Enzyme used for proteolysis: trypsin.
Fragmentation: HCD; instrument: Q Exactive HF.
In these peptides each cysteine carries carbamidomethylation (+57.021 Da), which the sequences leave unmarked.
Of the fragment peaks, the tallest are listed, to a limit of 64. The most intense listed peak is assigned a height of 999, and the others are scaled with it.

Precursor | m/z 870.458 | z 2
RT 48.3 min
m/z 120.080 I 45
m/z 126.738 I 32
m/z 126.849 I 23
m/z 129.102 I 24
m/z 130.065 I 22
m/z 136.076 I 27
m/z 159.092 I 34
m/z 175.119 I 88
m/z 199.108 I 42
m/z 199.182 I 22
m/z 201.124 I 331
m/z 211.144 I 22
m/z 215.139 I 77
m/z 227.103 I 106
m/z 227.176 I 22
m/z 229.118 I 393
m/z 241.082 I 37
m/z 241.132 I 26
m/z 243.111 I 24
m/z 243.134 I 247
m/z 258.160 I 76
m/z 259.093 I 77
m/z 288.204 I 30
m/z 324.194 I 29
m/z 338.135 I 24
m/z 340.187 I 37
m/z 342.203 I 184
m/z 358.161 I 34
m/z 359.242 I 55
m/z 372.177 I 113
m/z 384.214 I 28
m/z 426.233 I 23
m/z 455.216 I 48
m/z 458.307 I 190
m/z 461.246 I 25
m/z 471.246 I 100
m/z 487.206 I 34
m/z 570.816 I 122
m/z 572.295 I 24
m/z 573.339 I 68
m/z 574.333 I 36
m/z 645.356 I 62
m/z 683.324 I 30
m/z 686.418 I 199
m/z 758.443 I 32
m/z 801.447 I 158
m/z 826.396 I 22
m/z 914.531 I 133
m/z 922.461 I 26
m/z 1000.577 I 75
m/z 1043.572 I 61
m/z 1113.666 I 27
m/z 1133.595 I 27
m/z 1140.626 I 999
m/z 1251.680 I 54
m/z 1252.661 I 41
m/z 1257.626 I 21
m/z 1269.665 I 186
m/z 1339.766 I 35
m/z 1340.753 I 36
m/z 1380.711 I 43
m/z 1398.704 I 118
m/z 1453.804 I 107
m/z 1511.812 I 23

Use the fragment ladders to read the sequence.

The 2+ precursor at m/z 870.458 corresponds to a neutral mass of 1738.901 Da.

Series: y; read from: C-terminus; start: water plus a proton (19.018):
y1 175.119: +156.101 = R
y2 288.204: +113.085 = L/I
y3 359.242: +71.038 = A
y4 458.307: +99.065 = V
y5 573.339: +115.032 = D
y6 686.418: +113.079 = L/I
y7 801.447: +115.029 = D
y8 914.531: +113.084 = L/I
y9 1043.572: +129.041 = E
y10 1140.626: +97.054 = P
y11 1269.665: +129.039 = E
y12 1398.704: +129.039 = E
From the final y ion to the full peptide (MH+): 341.20 = residues not identified by this step

b ions, from the N-terminus, starting at a proton (1.007):
b2 229.118: +228.111 = perhaps D + L/I, or E + V, or M + P (order unknown)
b3 342.203: +113.085 = L/I
b4 471.246: +129.043 = E

That gives (228.111 Da)LEEPELDLDVALR; these steps do not settle the rest. Read L as L or I.

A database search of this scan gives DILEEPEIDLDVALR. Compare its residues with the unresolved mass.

228.111 Da is DI, whose residues add up to 228.111.
Peptide mass: 1738.899 Da (calculated).

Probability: 99%
Assigned peaks:
- 175.119: y(1)
- 199.108: EP-CO internal
- 199.182: IL-CO internal
- 201.124: a(2)
- 215.139: LE-CO internal
- 227.103: EP internal
- 227.176: IL internal
- 229.118: b(2)
- 241.082: EE-H2O internal
- 243.134: LE internal
- 259.093: EE internal
- 288.204: y(2)
- 324.194: b(3)-H2O
- 340.187: PEI internal
- 342.203: b(3)
- 358.161: EID internal
- 359.242: y(3)
- 372.177: LEE internal
- 455.216: PEID internal
- 458.307: y(4)
- 471.246: b(4)
- 570.816: y(10)^2
- 573.339: y(5)
- 683.324: PEIDLD internal
- 686.418: y(6)
- 801.447: y(7)
- 914.531: y(8)
- 1043.572: y(9)
- 1140.626: y(10)
- 1252.661: y(11)-NH3
- 1269.665: y(11)
- 1380.711: y(12)-H2O
- 1398.704: y(12)
- 1511.812: y(13)
Probable second peptide in the scan: WVGGPEIELIAIATGGR [z=2] - y(5) 461.246, y(6) 574.333, y(10) 1000.577, y(11) 1113.666, y(13) 1339.766, y(15) 1453.804